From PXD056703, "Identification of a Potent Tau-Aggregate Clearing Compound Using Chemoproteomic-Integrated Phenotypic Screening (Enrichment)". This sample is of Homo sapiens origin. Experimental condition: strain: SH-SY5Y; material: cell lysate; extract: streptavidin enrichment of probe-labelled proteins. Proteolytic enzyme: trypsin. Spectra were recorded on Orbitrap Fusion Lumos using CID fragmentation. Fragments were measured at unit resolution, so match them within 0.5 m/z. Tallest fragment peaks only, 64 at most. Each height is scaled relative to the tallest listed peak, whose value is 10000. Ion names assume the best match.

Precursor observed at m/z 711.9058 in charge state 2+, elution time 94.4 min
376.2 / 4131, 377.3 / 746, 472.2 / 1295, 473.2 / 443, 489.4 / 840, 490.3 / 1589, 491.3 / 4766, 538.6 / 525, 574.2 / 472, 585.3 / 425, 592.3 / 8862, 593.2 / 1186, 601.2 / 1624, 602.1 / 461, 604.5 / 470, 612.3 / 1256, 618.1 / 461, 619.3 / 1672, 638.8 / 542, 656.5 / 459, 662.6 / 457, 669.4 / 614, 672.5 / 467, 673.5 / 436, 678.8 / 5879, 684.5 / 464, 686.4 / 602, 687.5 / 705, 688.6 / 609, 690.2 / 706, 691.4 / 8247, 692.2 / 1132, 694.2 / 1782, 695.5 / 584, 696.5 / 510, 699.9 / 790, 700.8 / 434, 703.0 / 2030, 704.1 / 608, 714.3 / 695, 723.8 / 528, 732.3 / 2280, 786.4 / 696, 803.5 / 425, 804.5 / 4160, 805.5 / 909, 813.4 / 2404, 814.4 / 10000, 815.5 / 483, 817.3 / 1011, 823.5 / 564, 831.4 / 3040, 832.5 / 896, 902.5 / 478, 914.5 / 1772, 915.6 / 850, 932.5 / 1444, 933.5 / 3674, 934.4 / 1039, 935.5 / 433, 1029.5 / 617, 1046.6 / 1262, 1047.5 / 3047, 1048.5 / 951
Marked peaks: 376.2 (y1), 491.3 (y2), 592.3 (y3), 691.4 (y4), 804.5 (y5), 933.5 (y6), 1046.6 (y7), 490.3 (b5), 619.3 (b6), 732.3 (b7), 831.4 (b8), 932.5 (b9), 1047.5 (b10), 786.4 (y5-H2O), 472.2 (b5-H2O), 714.3 (b7-H2O), 813.4 (b8-H2O), 914.5 (b9-H2O), 703.0 (parent-H2O++), 593.2 (y3 M+1), 692.2 (y4 M+1), 805.5 (y5 M+1), 832.5 (b8 M+1), 915.6 (b9-H2O M+1), 934.4 (y6 M+1), 1048.5 (b10 M+1)
Peptide: FGATLEIVTDK[TMT6plex]
Confidence: 0.99
Elemental formula: C62[13C]4H108N13[15N]O20; Monoisotopic mass: 1421.7969 Da; Precursor mass error: +0.1 ppm; Share of listed intensity explained: 62%; From protein: Eukaryotic peptide chain release factor subunit 1 (ETF1, P62495); Protein positions: 385-395; Species: Homo sapiens; Precursor neutral mass: 1421.797 Da; Order taken from the database: F1-T4